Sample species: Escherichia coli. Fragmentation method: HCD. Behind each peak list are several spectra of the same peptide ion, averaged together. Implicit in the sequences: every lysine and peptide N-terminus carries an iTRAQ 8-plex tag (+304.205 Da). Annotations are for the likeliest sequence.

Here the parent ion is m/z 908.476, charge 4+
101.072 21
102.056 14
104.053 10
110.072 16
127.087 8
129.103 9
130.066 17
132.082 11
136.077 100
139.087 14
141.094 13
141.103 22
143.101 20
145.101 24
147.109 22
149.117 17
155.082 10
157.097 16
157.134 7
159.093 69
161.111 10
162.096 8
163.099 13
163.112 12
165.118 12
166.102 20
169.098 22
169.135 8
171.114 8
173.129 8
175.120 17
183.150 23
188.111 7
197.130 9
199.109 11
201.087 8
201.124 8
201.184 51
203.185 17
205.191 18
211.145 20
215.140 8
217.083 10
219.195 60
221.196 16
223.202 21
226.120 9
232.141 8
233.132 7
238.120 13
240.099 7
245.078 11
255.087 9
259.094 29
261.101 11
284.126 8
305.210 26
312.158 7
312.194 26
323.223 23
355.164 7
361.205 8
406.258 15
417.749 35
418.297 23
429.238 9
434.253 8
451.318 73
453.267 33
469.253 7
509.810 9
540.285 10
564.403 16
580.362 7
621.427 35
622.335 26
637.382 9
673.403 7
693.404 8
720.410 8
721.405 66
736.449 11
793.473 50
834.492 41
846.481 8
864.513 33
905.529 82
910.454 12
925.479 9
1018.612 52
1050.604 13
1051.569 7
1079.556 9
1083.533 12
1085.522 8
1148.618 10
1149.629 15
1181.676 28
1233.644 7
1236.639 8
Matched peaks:
  451.318 y1
  564.403 y2
  621.427 y3
  736.449 y4
  793.473 y5
  864.513 y6
  1050.604 y7
  1236.639 y9
  406.258 b1
  622.335 b3
  721.405 b4
  834.492 b5
  905.529 b6
  1018.612 b7
  1181.676 b8
  693.404 a4
  312.194 internal PIT
  429.238 internal SEVI
  101.072 imm. Q
  102.056 imm. E
  104.053 imm. M
  136.077 imm. Y
  159.093 imm. W
  305.210 intact tag
Proposed peptide: TSEVIAIYPITPSSTMAEQADAWAGN(deam)GLK - confident
Elemental formula: C147[13C]14H256N38[15N]2O52S
Monoisotopic mass: 3629.8748 Da
Cleavages seen: 15 of 28
Protein: Probable pyruvate-flavodoxin oxidoreductase (ydbK, P52647)
Protein positions: 17-45
Protein's organism: Escherichia coli